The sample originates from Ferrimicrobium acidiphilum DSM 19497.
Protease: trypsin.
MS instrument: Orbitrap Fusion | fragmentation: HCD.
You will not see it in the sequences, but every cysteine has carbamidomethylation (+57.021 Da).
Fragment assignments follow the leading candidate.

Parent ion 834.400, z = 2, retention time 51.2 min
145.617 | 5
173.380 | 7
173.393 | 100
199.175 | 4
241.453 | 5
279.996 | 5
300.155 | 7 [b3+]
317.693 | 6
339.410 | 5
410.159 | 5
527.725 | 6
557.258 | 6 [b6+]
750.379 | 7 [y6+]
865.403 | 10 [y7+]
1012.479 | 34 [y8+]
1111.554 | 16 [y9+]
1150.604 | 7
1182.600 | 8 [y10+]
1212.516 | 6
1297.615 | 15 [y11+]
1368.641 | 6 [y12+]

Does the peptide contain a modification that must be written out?
No, nothing to report.

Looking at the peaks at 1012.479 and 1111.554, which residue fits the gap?
Spacing 99.075 -> valine (V), residue mass 99.068.

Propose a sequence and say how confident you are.
ADLADAVFDLADEFR, 99%

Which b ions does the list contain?
b3 and b6.

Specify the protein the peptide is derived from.
ChbG/HpnK family deacetylase (FEAC_01500, A0A0D8FY14), residues 134 to 148.

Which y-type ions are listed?
y6, y7, y8, y9, y10, y11 and y12.

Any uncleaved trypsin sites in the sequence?
It has none.